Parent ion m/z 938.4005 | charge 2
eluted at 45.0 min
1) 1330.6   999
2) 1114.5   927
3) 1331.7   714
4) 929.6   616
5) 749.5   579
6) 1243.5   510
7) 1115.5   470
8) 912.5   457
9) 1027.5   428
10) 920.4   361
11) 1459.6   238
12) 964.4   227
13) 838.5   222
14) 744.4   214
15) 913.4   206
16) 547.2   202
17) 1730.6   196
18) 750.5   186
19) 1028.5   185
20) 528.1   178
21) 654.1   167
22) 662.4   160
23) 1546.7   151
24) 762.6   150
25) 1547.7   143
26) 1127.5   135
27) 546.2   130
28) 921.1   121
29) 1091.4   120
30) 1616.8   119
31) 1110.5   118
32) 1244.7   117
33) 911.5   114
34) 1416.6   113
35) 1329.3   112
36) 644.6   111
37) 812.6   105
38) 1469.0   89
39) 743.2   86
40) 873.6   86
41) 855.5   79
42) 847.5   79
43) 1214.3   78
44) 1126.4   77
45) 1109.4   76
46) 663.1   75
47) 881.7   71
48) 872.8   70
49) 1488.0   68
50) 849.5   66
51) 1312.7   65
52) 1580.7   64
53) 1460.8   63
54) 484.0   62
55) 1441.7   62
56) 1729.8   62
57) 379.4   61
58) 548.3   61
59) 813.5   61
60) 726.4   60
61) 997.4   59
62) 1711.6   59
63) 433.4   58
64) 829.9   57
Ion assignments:
547.2	y5
662.4	y6 +D
749.5	y7 +S
912.5	y8 +Y
1027.5	y9 +D
1114.5	y10 +S
1243.5	y11 +E
1330.6	y12 +S
1459.6	y13 +E
1546.7	y14 +S
838.5	y15++ +E
881.7	y16++ +S
546.2	b5
849.5	b8 +SES
964.4	b9 +D
1127.5	b10 +Y
1416.6	b13 +SDS
1729.8	b16 +AEI
1312.7	y12-H2O
1441.7	y13-H2O
744.4	b7-H2O
1109.4	b10-H2O
1711.6	b16-H2O
929.6	precursor-H2O++
548.3	y5 M+1
750.5	y7 M+1
913.4	y8 M+1
1028.5	y9 M+1
1115.5	y10 M+1
1244.7	y11 M+1
1331.7	y12 M+1
1460.8	y13 M+1
1547.7	y14 M+1
Sequence: ISESESESDYSDSAEIK
Est. probability: 99%
Elemental formula: C76H118N18O37
Precursor mass error: -2.2 ppm
Protein's organism: Borreliella burgdorferi
Stretches of unproven order: A14-I16

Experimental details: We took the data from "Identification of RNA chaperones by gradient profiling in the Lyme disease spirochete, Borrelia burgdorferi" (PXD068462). The sample originates from Borreliella burgdorferi. Digestion: trypsin. Instrument and fragmentation method: LTQ Orbitrap Velos, CID. Fragment tolerance: 0.5 m/z.